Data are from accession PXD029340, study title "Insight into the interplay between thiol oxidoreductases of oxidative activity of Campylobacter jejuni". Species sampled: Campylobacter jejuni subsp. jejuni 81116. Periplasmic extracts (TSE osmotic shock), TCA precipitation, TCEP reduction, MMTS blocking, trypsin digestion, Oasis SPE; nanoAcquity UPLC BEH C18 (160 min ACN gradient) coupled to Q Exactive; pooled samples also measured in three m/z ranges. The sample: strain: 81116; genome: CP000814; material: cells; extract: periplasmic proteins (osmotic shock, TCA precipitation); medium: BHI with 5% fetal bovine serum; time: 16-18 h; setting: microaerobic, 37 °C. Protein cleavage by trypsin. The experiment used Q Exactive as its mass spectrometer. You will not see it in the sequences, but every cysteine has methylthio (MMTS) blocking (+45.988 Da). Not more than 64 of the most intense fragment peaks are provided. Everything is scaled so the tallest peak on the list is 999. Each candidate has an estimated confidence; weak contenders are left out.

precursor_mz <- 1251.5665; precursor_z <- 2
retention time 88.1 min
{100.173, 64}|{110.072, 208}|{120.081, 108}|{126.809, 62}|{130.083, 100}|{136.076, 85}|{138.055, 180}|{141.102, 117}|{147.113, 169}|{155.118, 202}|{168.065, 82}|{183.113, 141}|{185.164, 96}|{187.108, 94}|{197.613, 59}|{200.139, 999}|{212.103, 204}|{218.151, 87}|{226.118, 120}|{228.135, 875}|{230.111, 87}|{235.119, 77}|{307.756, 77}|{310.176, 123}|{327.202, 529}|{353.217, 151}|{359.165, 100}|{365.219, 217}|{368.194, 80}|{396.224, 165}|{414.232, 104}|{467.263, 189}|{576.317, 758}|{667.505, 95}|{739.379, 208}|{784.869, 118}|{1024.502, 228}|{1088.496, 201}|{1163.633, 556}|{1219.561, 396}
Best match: NLVSAAEGENYEHTTM[Oxidation]YPNFAK
How sure: 90%
Next best: -
Precursor mass error: +0.6 ppm | Share of listed intensity explained: 67% | Observed mass: 2501.118 Da | Order taken from the database: N1-L2, A5-H13, T14-M16, P18-N19
Fragment assignments: 147.113 (y1); 218.151 (y2); 365.219 (y3); 576.317 (y5); 739.379 (y6); 1088.496 (y9); 228.135 (b2); 327.202 (b3); 414.232 (b4); 310.176 (b3-NH3); 396.224 (b4-H2O); 467.263 (b5-H2O); 200.139 (a2); 1219.561 (precursor-CH4SO++); 187.108 (int. VS); 212.103 (int. PN); 110.072 (imm H); 120.081 (imm F); 136.076 (imm Y)